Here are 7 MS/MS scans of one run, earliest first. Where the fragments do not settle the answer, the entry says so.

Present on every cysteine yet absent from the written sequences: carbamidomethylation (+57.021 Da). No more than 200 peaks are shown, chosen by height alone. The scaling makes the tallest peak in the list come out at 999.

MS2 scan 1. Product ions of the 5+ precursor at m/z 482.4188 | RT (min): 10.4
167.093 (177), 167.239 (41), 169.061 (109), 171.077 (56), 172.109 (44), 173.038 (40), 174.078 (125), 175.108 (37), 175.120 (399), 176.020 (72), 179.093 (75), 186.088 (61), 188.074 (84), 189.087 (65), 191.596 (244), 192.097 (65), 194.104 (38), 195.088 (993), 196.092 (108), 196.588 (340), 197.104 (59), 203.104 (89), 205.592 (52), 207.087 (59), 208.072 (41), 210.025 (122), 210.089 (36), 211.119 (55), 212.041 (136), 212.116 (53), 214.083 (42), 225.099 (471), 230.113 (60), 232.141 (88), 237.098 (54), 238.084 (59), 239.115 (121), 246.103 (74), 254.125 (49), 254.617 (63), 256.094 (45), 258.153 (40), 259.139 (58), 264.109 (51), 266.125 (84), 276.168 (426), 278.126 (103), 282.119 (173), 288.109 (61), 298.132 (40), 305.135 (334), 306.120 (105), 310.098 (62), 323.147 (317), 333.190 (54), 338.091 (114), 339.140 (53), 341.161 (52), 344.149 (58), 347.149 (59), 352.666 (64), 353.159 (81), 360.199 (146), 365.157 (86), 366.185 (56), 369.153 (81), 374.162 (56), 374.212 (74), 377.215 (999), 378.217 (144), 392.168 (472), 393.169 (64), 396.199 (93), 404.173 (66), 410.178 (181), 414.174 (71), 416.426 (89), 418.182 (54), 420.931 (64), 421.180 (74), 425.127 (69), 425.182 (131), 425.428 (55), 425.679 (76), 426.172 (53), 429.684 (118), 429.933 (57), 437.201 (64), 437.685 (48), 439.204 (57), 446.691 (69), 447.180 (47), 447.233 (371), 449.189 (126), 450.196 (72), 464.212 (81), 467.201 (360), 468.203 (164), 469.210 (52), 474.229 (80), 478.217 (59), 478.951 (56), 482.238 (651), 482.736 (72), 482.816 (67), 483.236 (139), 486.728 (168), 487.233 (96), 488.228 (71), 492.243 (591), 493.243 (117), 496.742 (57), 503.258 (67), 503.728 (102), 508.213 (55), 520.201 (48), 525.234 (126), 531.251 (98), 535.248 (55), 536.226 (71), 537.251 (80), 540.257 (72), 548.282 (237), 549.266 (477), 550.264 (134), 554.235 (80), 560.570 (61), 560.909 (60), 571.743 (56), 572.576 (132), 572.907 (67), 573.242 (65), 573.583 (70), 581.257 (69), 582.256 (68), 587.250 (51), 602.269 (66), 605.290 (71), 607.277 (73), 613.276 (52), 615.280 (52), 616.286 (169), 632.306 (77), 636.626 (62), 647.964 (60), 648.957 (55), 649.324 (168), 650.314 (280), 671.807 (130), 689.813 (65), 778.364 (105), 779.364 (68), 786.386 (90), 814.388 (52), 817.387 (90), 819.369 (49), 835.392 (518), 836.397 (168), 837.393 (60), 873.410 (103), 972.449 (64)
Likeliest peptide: HGQSGSSGHGRQ(+0.98)GTTHGQTGDTTR (prob. 75%); or HGQSGSSGHGRQGTTHGQTGDTTR with an M+1 precursor (prob. 15%)
The 1 Da shift has two readings: isotope or deamidation.
Protein match: Filaggrin-2 (FLG2, Q5D862); Species: Homo sapiens; Precursor neutral mass: 2407.058 Da
Peaks accounted for, assuming the first:
- 167.093: a2
- 175.108: int TT-CO
- 175.120: y1
- 186.088: int GQ
- 195.088: b2
- 196.092: b2 M+1
- 196.588: b4-H2O(2+)
- 203.104: int TT
- 205.592: b4(2+)
- 211.119: int TH-CO
- 225.099: b5-H2O(2+)
- 230.113: int QT
- 239.115: int TH
- 258.153: y2-H2O
- 259.139: y2-NH3
- 264.109: int SGH-H2O
- 266.125: y5-H2O(2+)
- 276.168: y2
- 282.119: int SGH
- 298.132: b10(3+)
- 305.135: b3-H2O
- 306.120: b3-NH3
- 323.147: b3
- 339.140: int SGHG
- 369.153: int SSGH
- 377.215: y3
- 378.217: y3 M+1
- 392.168: b4-H2O
- 393.169: b4-H2O M+1
- 410.178: b4
- 418.182: b9(2+)
- 437.685: b10-H2O(2+)
- 439.204: a5
- 446.691: b10(2+)
- 449.189: b5-H2O
- 450.196: b5-H2O M+1
- 467.201: b5
- 468.203: b5 M+1
- 469.210: b5 M+2
- 474.229: y4-H2O
- 478.217: y9-NH3(2+)
- 486.728: y9(2+)
- 487.233: y9(2+) M+1
- 492.243: y4
- 493.243: y4 M+1
- 525.234: b16(3+)
- 531.251: y5-H2O
- 536.226: b6-H2O
- 537.251: y10(2+)
- 549.266: y5
- 550.264: y5 M+1
- 554.235: b6
- 607.277: y12-H2O(2+)
- 616.286: y12(2+)
- 632.306: y6-H2O
- 647.964: y19(3+)
- 650.314: y6
- 671.807: y13-H2O(2+)
- 778.364: y7
- 779.364: y7 M+1
- 817.387: y8-H2O
- 835.392: y8
- 836.397: y8 M+1
- 837.393: y8 M+2
- 972.449: y9

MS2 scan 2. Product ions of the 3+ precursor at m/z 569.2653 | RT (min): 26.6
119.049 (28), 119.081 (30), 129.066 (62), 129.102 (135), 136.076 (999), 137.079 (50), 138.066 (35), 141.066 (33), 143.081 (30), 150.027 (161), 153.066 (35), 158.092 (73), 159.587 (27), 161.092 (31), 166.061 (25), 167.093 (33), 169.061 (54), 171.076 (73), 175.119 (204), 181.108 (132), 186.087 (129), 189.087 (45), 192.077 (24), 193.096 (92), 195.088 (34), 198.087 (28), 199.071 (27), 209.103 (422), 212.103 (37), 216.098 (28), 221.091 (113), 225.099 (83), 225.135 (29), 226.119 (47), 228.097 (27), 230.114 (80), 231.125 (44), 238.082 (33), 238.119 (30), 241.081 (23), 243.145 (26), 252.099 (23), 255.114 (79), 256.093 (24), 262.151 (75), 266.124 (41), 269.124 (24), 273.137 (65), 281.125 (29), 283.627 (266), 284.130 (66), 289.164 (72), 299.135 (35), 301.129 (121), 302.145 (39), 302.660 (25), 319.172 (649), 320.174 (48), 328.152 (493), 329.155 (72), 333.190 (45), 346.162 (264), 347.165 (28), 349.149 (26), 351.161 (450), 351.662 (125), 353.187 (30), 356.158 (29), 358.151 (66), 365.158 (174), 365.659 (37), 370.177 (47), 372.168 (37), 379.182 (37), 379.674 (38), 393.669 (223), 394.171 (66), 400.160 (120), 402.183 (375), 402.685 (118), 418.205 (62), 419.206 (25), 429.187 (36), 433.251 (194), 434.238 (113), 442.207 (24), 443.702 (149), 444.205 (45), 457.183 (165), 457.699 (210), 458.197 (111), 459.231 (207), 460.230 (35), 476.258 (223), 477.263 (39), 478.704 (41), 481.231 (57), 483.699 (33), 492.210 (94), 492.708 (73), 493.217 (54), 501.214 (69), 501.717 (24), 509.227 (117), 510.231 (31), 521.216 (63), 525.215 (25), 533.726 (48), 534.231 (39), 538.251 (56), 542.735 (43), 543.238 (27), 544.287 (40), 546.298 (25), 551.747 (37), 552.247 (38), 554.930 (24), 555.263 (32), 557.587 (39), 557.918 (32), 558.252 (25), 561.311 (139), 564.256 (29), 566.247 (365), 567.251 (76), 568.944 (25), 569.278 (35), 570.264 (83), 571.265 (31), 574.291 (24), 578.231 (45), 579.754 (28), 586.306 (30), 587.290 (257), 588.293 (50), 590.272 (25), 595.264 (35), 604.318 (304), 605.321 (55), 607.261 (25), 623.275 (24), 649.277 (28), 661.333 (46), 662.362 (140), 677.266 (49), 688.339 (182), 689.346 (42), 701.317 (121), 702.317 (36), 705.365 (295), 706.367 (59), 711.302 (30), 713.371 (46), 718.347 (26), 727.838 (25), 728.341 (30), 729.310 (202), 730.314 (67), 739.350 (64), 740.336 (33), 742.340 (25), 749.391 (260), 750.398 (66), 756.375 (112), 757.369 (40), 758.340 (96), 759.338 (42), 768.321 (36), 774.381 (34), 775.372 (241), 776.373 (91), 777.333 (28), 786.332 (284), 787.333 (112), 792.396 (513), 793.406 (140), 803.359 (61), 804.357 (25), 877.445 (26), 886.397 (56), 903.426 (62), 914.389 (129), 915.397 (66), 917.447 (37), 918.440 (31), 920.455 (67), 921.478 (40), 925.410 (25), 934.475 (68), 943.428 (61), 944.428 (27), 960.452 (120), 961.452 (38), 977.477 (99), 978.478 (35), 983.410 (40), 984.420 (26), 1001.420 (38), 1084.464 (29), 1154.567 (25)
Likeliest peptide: HAHYGYGQSTQR(+0.98)GSR (prob. 90%)
Molecular formula: C71H104N26O24; Mass error: +1.4 ppm; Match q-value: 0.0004; Protein match: Filaggrin-2 (FLG2, Q5D862); Species: Homo sapiens; Precursor neutral mass: 1704.774 Da; Residues whose order the peaks leave open: H1-A2
Peaks accounted for:
- 136.076: imm. Y
- 137.079: imm. Y M+1
- 158.092: y1-NH3
- 161.092: int ST-CO
- 171.076: int ST-H2O
- 175.119: y1
- 181.108: a2
- 186.087: int GQ
- 189.087: int ST
- 193.096: int YG-CO
- 198.087: int QS-H2O
- 209.103: b2
- 212.103: int TQ-H2O
- 216.098: int QS
- 221.091: int YG
- 230.114: int TQ
- 255.114: b4(2+)
- 262.151: y2
- 283.627: b5(2+)
- 284.130: b5(2+) M+1
- 301.129: int HY
- 302.145: y3-NH3
- 302.660: y5(2+)
- 319.172: y3
- 320.174: y3 M+1
- 328.152: b3-H2O
- 329.155: b3-H2O M+1
- 346.162: b3
- 347.165: b3 M+1
- 349.149: int YGQ
- 353.187: y6(2+)
- 358.151: int HYG
- 365.158: b6(2+)
- 365.659: b6(2+) M+1
- 372.168: int AHY
- 393.669: b7(2+)
- 394.171: b7(2+) M+1
- 429.187: int AHYG
- 457.699: b8(2+)
- 458.197: b8(2+) M+1
- 459.231: y4-NH3
- 460.230: y4-NH3 M+1
- 476.258: y4
- 477.263: y4 M+1
- 481.231: a4
- 492.210: b9-H2O(2+)
- 492.708: b9-H2O(2+) M+1
- 501.214: b9(2+)
- 501.717: b9(2+) M+1
- 509.227: b4
- 510.231: b4 M+1
- 521.216: int HYGY
- 538.251: a5
- 542.735: b10-H2O(2+)
- 543.238: b10-H2O(2+) M+1
- 566.247: b5
- 567.251: b5 M+1
- 586.306: y5-H2O
- 587.290: y5-NH3
- 588.293: y5-NH3 M+1
- 604.318: y5
- 605.321: y5 M+1
- 607.261: b11-NH3(2+)
- 688.339: y6-NH3
- 689.346: y6-NH3 M+1
- 701.317: a6
- 702.317: a6 M+1
- 705.365: y6
- 706.367: y6 M+1
- 711.302: b6-H2O
- 729.310: b6
- 730.314: b6 M+1
- 740.336: y13-H2O(2+)
- 758.340: a7
- 759.338: a7 M+1
- 768.321: b7-H2O
- 774.381: y7-H2O
- 775.372: y7-NH3
- 776.373: y7-NH3 M+1
- 786.332: b7
- 787.333: b7 M+1
- 792.396: y7
- 793.406: y7 M+1
- 886.397: a8
- 903.426: y8-NH3
- 914.389: b8
- 915.397: b8 M+1
- 920.455: y8
- 960.452: y9-NH3
- 961.452: y9-NH3 M+1
- 977.477: y9
- 978.478: y9 M+1
- 983.410: b9-H2O
- 984.420: b9-H2O M+1
- 1001.420: b9
- 1084.464: b10-H2O

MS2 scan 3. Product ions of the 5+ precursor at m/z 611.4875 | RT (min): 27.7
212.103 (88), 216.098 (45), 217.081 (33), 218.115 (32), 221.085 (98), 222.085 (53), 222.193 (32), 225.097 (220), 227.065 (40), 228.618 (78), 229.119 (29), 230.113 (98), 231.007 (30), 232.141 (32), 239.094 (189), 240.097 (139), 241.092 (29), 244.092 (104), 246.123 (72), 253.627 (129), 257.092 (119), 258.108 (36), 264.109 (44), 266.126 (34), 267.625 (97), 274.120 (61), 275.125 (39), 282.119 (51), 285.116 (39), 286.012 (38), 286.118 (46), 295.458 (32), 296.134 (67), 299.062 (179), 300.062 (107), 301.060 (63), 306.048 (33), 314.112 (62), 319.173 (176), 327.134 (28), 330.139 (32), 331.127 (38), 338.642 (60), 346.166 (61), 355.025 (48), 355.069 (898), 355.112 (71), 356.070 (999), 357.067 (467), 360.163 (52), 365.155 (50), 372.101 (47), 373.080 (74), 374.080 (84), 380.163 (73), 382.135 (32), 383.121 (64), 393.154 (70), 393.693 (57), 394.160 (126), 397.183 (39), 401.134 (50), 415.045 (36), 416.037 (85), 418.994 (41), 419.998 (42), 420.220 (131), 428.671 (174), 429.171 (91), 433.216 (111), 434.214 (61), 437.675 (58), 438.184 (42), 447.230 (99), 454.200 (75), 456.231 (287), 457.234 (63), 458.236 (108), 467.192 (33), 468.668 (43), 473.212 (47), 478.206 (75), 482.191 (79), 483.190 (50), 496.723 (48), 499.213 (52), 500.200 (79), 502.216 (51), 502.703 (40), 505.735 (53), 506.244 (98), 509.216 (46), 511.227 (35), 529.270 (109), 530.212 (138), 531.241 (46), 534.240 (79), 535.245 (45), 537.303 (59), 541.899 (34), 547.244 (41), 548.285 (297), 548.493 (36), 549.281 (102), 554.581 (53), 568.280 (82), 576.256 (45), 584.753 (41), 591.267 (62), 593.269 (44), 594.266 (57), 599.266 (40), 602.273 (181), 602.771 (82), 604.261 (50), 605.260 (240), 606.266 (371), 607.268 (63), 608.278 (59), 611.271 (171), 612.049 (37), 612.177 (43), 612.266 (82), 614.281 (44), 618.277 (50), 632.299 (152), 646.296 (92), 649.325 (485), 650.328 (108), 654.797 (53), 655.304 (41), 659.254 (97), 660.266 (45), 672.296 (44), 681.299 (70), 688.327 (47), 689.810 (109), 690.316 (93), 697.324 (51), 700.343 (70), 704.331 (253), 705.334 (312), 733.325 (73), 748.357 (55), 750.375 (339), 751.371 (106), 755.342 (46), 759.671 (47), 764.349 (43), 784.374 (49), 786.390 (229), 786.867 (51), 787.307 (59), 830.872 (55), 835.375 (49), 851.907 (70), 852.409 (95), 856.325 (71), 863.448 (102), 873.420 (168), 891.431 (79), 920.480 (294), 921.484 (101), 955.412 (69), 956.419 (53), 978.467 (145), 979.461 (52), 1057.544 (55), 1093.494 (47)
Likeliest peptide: HGTTHGQTGDTTRHAHYHHGLTTQTGSR with an M+1 precursor (prob. 70%); or HGTTHGQ(+0.98)TGDTTRHAHYHHGLTTQTGSR (prob. 30%)
The 1 Da shift has two readings: isotope or deamidation.
Protein match: Filaggrin-2 (FLG2, Q5D862); Species: Homo sapiens; Precursor neutral mass: 3052.401 Da (M+1 peak)
Peaks accounted for, assuming the first:
- 266.126: y5-NH3(2+)
- 267.625: b5(2+)
- 296.134: b3
- 319.173: y3
- 360.163: b7(2+)
- 365.155: b11(3+)
- 397.183: b4
- 420.220: y4
- 506.244: a5
- 529.270: y10(2+)
- 534.240: b5
- 535.245: b5 M+1
- 547.244: b11(2+)
- 548.285: y5
- 568.280: y15(3+)
- 591.267: b6
- 632.299: y6-NH3
- 649.325: y6
- 650.328: y6 M+1
- 750.375: y7
- 851.907: y15(2+)
- 852.409: y15(2+) M+1
- 863.448: y8
- 920.480: y9
- 921.484: y9 M+1
- 1057.544: y10

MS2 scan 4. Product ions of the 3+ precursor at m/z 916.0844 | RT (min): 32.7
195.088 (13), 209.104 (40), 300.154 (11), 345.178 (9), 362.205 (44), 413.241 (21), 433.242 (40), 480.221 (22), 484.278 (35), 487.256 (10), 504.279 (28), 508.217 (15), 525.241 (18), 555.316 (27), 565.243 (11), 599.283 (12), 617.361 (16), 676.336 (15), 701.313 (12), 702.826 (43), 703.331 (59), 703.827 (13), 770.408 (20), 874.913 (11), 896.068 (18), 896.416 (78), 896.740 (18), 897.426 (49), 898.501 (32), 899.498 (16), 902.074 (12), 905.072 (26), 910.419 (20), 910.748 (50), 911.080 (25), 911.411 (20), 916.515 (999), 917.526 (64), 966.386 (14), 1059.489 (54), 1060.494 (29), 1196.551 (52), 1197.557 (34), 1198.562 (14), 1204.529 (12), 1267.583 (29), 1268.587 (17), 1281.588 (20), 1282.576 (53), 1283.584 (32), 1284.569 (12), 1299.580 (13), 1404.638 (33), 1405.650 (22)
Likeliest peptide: QGTTHGQTGDTTRHAHYGYGQSTQR with an M+1 precursor (prob. 60%); or QGTTHGQ(+0.98)TGDTTRHAHYGYGQSTQR (prob. 20%); or Q(+0.98)GTTHGQTGDTTRHAHYGYGQSTQR (prob. 10%)
The 1 Da shift has two readings: isotope or deamidation.
Protein match: Filaggrin-2 (FLG2, Q5D862); Species: Homo sapiens; Precursor neutral mass: 2745.231 Da (M+1 peak)
Peaks accounted for, assuming the first:
- 508.217: b5-NH3
- 525.241: b5
- 565.243: b6-NH3
- 676.336: y6
- 702.826: y12(2+)
- 703.331: y12(2+) M+1
- 703.827: y12(2+) M+2
- 896.416: y8
- 897.426: y8 M+1
- 966.386: b10-NH3
- 1059.489: y9
- 1060.494: y9 M+1
- 1196.551: y10
- 1197.557: y10 M+1
- 1198.562: y10 M+2
- 1267.583: y11
- 1268.587: y11 M+1
- 1404.638: y12
- 1405.650: y12 M+1

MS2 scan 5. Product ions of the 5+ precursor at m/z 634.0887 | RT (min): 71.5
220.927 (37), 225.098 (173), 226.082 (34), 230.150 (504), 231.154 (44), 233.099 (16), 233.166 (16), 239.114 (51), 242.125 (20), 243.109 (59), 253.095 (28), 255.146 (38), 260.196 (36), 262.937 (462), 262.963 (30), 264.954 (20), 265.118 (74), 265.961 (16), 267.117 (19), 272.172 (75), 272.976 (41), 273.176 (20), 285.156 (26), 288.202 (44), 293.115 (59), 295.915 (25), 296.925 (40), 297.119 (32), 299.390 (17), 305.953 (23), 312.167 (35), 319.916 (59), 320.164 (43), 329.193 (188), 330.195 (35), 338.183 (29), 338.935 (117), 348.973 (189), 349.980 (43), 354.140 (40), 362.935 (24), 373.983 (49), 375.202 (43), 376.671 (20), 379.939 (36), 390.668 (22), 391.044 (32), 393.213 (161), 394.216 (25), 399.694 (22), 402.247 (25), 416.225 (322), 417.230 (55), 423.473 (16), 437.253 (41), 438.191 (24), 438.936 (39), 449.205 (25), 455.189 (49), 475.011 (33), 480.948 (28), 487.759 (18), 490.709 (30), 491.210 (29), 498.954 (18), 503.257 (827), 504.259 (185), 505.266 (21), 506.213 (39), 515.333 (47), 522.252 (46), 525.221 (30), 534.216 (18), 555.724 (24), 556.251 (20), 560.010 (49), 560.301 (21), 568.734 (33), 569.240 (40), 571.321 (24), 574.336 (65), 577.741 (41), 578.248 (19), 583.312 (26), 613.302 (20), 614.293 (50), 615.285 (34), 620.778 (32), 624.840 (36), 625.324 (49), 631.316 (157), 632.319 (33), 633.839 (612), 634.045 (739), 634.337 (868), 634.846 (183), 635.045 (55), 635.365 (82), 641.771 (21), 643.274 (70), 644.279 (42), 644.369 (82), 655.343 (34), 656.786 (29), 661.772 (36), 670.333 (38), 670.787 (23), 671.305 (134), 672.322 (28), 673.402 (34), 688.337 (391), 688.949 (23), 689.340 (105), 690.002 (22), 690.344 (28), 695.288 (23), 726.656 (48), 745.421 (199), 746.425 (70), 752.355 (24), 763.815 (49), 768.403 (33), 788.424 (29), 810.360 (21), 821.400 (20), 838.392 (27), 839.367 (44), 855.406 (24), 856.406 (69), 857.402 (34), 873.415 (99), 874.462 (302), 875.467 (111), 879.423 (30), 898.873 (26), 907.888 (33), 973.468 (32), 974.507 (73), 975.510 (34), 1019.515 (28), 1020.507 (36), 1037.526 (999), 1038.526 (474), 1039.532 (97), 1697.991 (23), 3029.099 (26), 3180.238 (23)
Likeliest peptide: HSGSHHHEASSWADSSRHSLVGQGQSSGPR with an M+1 precursor (prob. 85%)
Molecular formula: C129H193N49O46; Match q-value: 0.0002; Protein match: Filaggrin (FLG, P20930); Species: Homo sapiens; Precursor neutral mass: 3165.407 Da (M+1 peak); Residues whose order the peaks leave open: H1-S2, G3-H5, A13-D14, S15-R17, H18-V21, G22-Q23, P29-R30
Peaks accounted for:
- 225.098: b2
- 243.109: int GQG
- 255.146: y2-NH3
- 272.172: y2
- 273.176: y2 M+1
- 285.156: int VGQ
- 312.167: y3-NH3
- 329.193: y3
- 330.195: y3 M+1
- 338.183: int HSL
- 390.668: b7(2+)
- 399.694: y8-H2O(2+)
- 416.225: y4
- 417.230: y4 M+1
- 437.253: int HSLV
- 455.189: b8(2+)
- 490.709: b9(2+)
- 491.210: b9(2+) M+1
- 503.257: y5
- 504.259: y5 M+1
- 505.266: y5 M+2
- 506.213: b5
- 525.221: b10-H2O(2+)
- 568.734: b11-H2O(2+)
- 569.240: b11-H2O(2+) M+1
- 577.741: b11(2+)
- 578.248: b11(2+) M+1
- 613.302: y6-H2O
- 614.293: y6-NH3
- 631.316: y6
- 632.319: y6 M+1
- 643.274: b6
- 644.279: b6 M+1
- 655.343: y13(2+)
- 661.772: b12-H2O(2+)
- 670.333: y7-H2O
- 670.787: b12(2+)
- 671.305: y7-NH3
- 688.337: y7
- 689.340: y7 M+1
- 690.344: y7 M+2
- 763.815: b14(2+)
- 855.406: y9-H2O
- 856.406: y9-H2O M+1
- 857.402: y9-H2O M+2
- 873.415: y9

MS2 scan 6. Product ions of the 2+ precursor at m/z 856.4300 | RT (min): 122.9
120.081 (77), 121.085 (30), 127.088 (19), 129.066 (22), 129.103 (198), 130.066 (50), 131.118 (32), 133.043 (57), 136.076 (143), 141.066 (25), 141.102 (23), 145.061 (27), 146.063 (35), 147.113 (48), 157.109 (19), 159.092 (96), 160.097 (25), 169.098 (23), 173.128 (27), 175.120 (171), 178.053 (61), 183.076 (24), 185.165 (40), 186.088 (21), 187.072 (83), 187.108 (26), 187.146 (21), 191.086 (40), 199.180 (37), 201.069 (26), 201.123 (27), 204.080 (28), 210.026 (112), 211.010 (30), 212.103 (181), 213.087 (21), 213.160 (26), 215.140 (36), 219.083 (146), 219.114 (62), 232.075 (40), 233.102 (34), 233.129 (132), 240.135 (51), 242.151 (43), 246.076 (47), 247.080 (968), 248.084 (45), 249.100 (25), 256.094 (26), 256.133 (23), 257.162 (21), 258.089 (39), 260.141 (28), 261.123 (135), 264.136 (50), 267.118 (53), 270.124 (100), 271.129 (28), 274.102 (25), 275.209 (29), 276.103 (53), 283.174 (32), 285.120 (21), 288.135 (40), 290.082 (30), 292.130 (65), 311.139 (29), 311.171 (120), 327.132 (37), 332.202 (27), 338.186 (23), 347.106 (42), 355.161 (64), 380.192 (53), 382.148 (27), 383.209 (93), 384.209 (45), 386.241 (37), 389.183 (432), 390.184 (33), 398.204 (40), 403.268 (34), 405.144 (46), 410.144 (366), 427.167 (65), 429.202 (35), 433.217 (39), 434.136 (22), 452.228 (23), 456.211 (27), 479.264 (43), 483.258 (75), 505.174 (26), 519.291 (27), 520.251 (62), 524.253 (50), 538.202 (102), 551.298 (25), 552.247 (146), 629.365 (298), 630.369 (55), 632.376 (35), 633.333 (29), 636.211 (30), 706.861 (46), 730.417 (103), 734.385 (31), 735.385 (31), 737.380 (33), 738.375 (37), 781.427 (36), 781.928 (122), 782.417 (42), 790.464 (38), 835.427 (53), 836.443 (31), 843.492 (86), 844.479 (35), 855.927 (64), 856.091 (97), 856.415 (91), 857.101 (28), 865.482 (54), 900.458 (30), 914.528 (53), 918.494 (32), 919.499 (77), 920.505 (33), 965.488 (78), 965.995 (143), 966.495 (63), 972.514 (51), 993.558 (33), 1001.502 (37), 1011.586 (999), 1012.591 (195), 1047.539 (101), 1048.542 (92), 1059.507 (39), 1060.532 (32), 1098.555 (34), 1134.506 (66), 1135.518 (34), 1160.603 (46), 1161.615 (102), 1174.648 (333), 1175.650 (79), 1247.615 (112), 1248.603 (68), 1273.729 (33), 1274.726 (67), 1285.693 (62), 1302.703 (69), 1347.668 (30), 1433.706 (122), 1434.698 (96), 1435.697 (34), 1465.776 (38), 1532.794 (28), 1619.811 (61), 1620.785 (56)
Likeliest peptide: M(+15.99)PYQYPALTPEQKK with an M+2 precursor (prob. 95%)
Molecular formula: C78H120N18O23S; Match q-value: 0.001; Protein match: Fructose-bisphosphate aldolase A (ALDOA, P04075); Species: Homo sapiens; Precursor neutral mass: 1710.845 Da (M+2 peak); Residues whose order the peaks leave open: P10-E11
Peaks accounted for:
- 129.103: y1-H2O
- 136.076: imm. Y
- 147.113: y1
- 275.209: y2
- 355.161: int PEQ
- 386.241: y3-NH3
- 389.183: int PYQ
- 390.184: int PYQ M+1
- 403.268: y3
- 456.211: int TPEQ
- 483.258: int PEQK
- 552.247: int PYQY
- 629.365: y5
- 630.369: y5 M+1
- 730.417: y6
- 781.928: y13(2+)
- 843.492: y7
- 914.528: y8
- 993.558: y9-H2O
- 1011.586: y9
- 1012.591: y9 M+1
- 1174.648: y10
- 1175.650: y10 M+1
- 1285.693: y11-NH3
- 1302.703: y11
- 1465.776: y12

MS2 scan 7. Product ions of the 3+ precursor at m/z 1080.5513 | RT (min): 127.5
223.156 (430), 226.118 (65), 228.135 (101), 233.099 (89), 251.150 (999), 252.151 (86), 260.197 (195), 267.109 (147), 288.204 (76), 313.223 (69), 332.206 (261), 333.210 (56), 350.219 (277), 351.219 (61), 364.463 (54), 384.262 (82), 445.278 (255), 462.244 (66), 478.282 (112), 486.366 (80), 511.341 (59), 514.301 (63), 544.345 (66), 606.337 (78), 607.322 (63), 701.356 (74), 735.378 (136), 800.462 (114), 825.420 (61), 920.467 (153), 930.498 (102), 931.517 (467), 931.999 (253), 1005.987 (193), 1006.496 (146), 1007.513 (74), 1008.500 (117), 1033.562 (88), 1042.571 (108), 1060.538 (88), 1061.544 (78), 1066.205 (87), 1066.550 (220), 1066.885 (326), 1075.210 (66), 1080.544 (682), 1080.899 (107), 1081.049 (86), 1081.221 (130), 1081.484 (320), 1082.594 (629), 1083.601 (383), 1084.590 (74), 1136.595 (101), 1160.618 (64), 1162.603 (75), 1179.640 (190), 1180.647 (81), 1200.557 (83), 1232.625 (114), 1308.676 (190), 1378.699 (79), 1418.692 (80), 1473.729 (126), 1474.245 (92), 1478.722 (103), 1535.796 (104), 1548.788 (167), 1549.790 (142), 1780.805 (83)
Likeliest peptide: HLVQQEGQLEQQERQ(+0.98)VEHLEQQVGQLK (prob. 30%); or HLVQQEGQLEQQERQVEHLEQQVGQLK with an M+1 precursor (prob. 25%); or HLVQQEGQLEQQ(+0.98)ERQVEHLEQQVGQLK (prob. 15%); or HLVQQEGQLEQ(+0.98)QERQVEHLEQQVGQLK (prob. 15%)
The 1 Da shift has two readings: isotope or deamidation.
Protein match: Involucrin (IVL, P07476); Species: Homo sapiens; Precursor neutral mass: 3238.632 Da
Peaks accounted for, assuming the first:
- 223.156: a2
- 228.135: int VQ
- 251.150: b2
- 252.151: b2 M+1
- 260.197: y2
- 267.109: int EH
- 332.206: b3-H2O
- 333.210: b3-H2O M+1
- 350.219: b3
- 351.219: b3 M+1
- 445.278: y4
- 478.282: b4
- 544.345: y5
- 606.337: b5
- 735.378: b6
- 800.462: y7
- 920.467: b8
- 1033.562: b9
- 1042.571: y9
- 1080.544: precursor(3+)
- 1160.618: y19(2+)
- 1162.603: b10
- 1179.640: y10
- 1180.647: y10 M+1
- 1308.676: y11
- 1418.692: b12

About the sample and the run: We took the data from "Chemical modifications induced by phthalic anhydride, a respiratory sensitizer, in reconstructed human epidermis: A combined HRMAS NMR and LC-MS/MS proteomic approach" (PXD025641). The sample was obtained from Homo sapiens. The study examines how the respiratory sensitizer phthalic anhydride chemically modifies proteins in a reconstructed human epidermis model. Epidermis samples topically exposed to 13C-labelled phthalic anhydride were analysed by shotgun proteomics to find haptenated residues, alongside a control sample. Proteins precipitated with ammonium acetate in methanol, reduced with DTT, alkylated with iodoacetamide, trypsin digested; C18 nanoLC (160 min gradient), Orbitrap with HCD fragmentation, data-dependent MS/MS. Conditions of this sample: material: reconstructed human epidermis; treatment: phthalic anhydride (13C). Proteolysis: trypsin. The spectra were recorded on Q Exactive HF.